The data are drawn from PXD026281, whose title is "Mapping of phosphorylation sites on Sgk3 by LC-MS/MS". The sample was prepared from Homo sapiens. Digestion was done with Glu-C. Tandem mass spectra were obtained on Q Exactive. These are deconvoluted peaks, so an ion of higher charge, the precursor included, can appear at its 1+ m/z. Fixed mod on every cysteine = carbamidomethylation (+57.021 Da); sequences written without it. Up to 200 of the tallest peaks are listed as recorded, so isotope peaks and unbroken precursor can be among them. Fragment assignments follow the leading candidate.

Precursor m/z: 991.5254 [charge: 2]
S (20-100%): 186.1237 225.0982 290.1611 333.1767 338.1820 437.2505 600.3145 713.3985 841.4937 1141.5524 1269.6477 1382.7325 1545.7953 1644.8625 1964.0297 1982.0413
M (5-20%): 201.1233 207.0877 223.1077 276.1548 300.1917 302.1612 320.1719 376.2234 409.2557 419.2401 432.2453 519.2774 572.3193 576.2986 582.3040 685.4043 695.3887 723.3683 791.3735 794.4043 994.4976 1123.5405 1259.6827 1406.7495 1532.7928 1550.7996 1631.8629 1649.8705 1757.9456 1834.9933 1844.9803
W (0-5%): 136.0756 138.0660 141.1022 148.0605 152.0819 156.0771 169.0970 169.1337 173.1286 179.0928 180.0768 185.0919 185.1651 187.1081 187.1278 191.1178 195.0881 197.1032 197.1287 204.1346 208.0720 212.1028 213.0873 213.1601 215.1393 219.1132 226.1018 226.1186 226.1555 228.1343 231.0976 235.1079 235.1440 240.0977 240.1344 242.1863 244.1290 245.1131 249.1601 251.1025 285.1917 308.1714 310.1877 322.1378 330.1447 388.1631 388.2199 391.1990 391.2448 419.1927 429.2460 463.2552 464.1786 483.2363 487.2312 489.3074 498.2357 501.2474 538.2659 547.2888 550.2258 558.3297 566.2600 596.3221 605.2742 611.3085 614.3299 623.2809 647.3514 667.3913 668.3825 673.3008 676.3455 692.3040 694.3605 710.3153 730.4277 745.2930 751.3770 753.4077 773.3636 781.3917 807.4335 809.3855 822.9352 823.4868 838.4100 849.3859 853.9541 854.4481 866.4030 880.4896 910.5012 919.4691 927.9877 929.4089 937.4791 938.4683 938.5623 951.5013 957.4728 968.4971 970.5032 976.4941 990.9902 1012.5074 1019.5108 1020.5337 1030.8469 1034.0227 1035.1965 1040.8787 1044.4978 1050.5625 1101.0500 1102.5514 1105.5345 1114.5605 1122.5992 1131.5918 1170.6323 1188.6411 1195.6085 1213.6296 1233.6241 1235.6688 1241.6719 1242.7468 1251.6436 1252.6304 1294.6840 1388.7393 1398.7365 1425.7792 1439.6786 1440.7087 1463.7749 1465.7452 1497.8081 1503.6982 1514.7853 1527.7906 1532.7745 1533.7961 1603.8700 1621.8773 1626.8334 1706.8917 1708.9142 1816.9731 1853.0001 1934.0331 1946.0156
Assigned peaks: 148.0605 y_1 | 276.1548 y_2 | 333.1767 y_3 | 432.2453 y_4 | 519.2774 y_5 | 576.2986 y_6 | 723.3683 y_7 | 794.4043 y_8 | 957.4728 y_9 | 1044.4978 y_10 | 1141.5524 y_11 | 1269.6477 y_12 | 1382.7325 y_13 | 1545.7953 y_14 | 1644.8625 y_15 | 822.9352 y_15++ | 1757.9456 y_16 | 1844.9803 y_17 | 225.0982 b_2 | 338.1820 b_3 | 437.2505 b_4 | 600.3145 b_5 | 713.3985 b_6 | 841.4937 b_7 | 1188.6411 b_10 | 1259.6827 b_11 | 1406.7495 b_12 | 1463.7749 b_13 | 1550.7996 b_14 | 1649.8705 b_15 | 1706.8917 b_16 | 853.9541 b_16++ | 1834.9933 b_17 | 1123.5405 y_11-H2O | 1251.6436 y_12-H2O | 1252.6304 y_12-NH3 | 1527.7906 y_14-H2O | 207.0877 b_2-H2O | 320.1719 b_3-H2O | 419.2401 b_4-H2O | 582.3040 b_5-H2O | 695.3887 b_6-H2O | 823.4868 b_7-H2O | 1170.6323 b_10-H2O | 1241.6719 b_11-H2O | 1388.7393 b_12-H2O | 1532.7928 b_14-H2O | 1631.8629 b_15-H2O | 1816.9731 b_17-H2O | 197.1032 a_2 | 310.1877 a_3 | 409.2557 a_4 | 572.3193 a_5 | 685.4043 a_6 | 1621.8773 a_15 | 1982.0413 parent | 169.0970 int(SV-H2O) | 173.1286 int(SI-CO) | 185.0919 int(PS) | 185.1651 int(IV-CO) | 186.1237 int(GK) | 187.1081 int(SV) | 191.1178 int(AF-CO) | 201.1233 int(SI) | 213.1601 int(IV) | 219.1132 int(AF) | 223.1077 int(SY-CO) | 226.1186 int(GSV-H2O) | 226.1555 int(KP) | 235.1079 int(YA) | 242.1863 int(LK) | 244.1290 int(GSV) | 251.1025 int(SY) | 285.1917 int(VGK) | 300.1917 int(SIV) | 322.1378 int(SYA) | 376.2234 int(IVY) | 391.1990 int(FGSV) | 419.1927 int(PSYA) | 463.2552 int(SIVY) | 489.3074 int(IVYL) | 566.2600 int(PSYAF) | 623.2809 int(PSYAFG) | 136.0756 imm(Y) | 187.1278 int(GK) M+1 | 226.1018 b_2 M+1 | 854.4481 b_16++ M+1 | 1533.7961 b_14-H2O M+1
Top hit: HSIVYLKPSYAFGSVGKE, probability 0.99
Formula: C93H140N22O26
Precursor error: +2.7 ppm
Share of listed intensity explained: 80%
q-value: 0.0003
Taxon: Homo sapiens
Stretches of unproven order: none